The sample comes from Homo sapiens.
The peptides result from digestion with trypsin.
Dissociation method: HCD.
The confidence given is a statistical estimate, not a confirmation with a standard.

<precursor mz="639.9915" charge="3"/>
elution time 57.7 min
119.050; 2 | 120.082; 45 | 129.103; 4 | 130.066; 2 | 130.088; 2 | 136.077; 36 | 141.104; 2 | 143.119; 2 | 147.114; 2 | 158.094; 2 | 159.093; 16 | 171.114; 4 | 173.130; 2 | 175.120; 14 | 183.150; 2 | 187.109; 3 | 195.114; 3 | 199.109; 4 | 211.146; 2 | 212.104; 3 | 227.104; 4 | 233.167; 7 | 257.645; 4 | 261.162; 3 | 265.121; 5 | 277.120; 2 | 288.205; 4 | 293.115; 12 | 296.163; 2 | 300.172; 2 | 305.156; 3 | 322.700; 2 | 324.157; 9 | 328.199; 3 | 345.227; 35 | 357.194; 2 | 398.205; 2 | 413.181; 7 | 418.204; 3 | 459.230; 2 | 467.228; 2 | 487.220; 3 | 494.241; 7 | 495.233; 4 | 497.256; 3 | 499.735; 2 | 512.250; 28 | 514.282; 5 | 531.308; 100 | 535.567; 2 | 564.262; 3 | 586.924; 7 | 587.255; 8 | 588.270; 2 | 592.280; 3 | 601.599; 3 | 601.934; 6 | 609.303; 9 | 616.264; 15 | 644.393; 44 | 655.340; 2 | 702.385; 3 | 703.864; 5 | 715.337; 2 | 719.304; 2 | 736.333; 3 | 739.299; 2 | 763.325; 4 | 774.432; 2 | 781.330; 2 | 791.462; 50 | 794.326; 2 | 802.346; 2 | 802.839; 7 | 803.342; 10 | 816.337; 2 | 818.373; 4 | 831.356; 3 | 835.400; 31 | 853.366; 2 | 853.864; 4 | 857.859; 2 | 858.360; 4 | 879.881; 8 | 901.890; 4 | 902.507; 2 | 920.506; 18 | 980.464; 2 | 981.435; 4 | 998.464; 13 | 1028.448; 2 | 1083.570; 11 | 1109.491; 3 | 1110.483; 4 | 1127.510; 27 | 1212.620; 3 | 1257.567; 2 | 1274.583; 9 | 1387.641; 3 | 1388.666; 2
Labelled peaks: 175.120 y1 +R; 288.205 y2 +L; 345.227 y3 +G; 531.308 y4 +W; 644.393 y5 +L; 322.700 y5++; 791.462 y6 +F; 920.506 y7 +E; 1083.570 y8 +Y; 1212.620 y9 +E; 655.340 y10++ +P; 703.864 y11++ +P; 398.205 b4; 512.250 b5 +N; 609.303 b6 +P; 835.400 b8 +PE; 998.464 b9 +Y; 1127.510 b10 +E; 1274.583 b11 +F; 158.094 y1-NH3; 328.199 y3-NH3; 514.282 y4-NH3; 257.645 y4-NH3++; 774.432 y6-NH3; 494.241 b5-H2O; 592.280 b6-NH3; 818.373 b8-NH3; 980.464 b9-H2O; 981.435 b9-NH3; 1109.491 b10-H2O; 1110.483 b10-NH3; 143.119 int. GL-CO; 171.114 int. GL; 195.114 int. PP; 199.109 int. PE-CO; 212.104 int. PN; 227.104 int. PE; 233.167 int. FL-CO; 261.162 int. FL; 265.121 int. EY-CO; 277.120 int. EF; 293.115 int. EY; 300.172 int. LW; 324.157 int. PPE; 357.194 int. LWG; 413.181 int. PNSN; 487.220 int. PPEY; 616.264 int. PPEYE; 120.082 imm(F); 136.077 imm(Y); 159.093 imm(W)
Putative peptide: VPNSNPPEYEFLWGLR - good, 95%
Elemental formula: C90H128N22O25
Calculated monoisotopic mass: 1916.9421 Da
Precursor error: +5.5 ppm
Protein match: Melanoma-associated antigen D1 (MAGED1, Q9Y5V3)
Organism: Homo sapiens
Residues whose order the peaks leave open: V1-S4